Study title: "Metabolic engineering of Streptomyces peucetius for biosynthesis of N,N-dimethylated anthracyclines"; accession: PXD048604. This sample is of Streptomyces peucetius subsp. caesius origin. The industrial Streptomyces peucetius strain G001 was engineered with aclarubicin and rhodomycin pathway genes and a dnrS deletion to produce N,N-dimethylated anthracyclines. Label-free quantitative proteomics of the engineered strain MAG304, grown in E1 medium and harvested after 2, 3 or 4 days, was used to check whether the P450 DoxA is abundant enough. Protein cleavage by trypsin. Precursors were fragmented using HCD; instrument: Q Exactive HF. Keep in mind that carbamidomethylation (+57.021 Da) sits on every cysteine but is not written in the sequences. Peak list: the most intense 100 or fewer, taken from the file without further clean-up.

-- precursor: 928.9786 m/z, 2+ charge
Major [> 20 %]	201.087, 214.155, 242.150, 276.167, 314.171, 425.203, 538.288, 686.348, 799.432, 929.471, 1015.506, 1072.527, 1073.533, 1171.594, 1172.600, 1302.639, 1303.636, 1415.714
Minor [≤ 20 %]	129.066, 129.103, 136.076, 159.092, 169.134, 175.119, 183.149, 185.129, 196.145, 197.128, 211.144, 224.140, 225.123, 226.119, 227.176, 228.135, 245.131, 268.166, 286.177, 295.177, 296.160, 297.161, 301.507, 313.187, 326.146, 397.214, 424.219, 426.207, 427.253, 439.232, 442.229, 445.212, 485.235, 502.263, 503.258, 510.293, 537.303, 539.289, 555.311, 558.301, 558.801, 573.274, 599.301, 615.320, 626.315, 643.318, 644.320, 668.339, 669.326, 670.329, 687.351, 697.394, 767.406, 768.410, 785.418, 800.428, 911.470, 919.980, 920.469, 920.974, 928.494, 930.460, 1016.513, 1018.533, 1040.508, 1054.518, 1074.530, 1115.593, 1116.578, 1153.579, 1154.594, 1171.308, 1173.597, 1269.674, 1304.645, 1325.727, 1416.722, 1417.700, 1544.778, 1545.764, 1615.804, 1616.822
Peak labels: 175.12 = y(1)+; 276.17 = y(2)+; 502.26 = y(4)+; 799.43 = y(7)+; 1015.51 = y(9)+; 1072.53 = y(10)+; 1302.64 = y(12)+; 1415.71 = y(13)+; 1544.78 = y(14)+; 1615.80 = y(15)+; 242.15 = b(2)+; 313.19 = b(3)+; 442.23 = b(4)+; 555.31 = b(5)+; 686.35 = b(6)+; 785.42 = b(7)+; 1171.59 = b(11)+; 485.24 = y(4)-NH3+; 1054.52 = y(10)-H2O+; 224.14 = b(2)-H2O+; 225.12 = b(2)-NH3+; 295.18 = b(3)-H2O+; 296.16 = b(3)-NH3+; 424.22 = b(4)-H2O+; 425.20 = b(4)-NH3+; 537.30 = b(5)-H2O+; 538.29 = b(5)-NH3+; 668.34 = b(6)-H2O+; 669.33 = b(6)-NH3+; 767.41 = b(7)-H2O+; 911.47 = b(9)-H2O+; 1040.51 = b(10)-H2O+; 1153.58 = b(11)-H2O+; 214.16 = a(2)+; 919.98 = parent-H2O++; 920.47 = parent-NH3++; 183.15 = internal LP-CO; 185.13 = internal LA; 201.09 = internal AE; 211.14 = internal LP; 245.13 = internal LM; 314.17 = internal LAE; 427.25 = internal LAEL; 445.21 = internal AELM; 297.16 = b(3)-NH3+ iso1; 426.21 = b(4)-NH3+ iso1; 539.29 = b(5)-NH3+ iso1; 670.33 = b(6)-NH3+ iso1; 687.35 = b(6)+ iso1; 800.43 = y(7)+ iso1; 920.97 = parent-NH3++ iso1; 1016.51 = y(9)+ iso1; 1073.53 = y(10)+ iso1; 1074.53 = y(10)+ iso2; 1172.60 = b(11)+ iso1; 1173.60 = b(11)+ iso2; 1303.64 = y(12)+ iso1; 1304.65 = y(12)+ iso2; 1416.72 = y(13)+ iso1
ID: QLAELMVGSELPSPETR - 99%
Mods: none
Molecular formula: C79H133N21O28S
Matched intensity: 77%
Bond coverage: 12 of 16
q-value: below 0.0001
Measured neutral mass: 1855.943 Da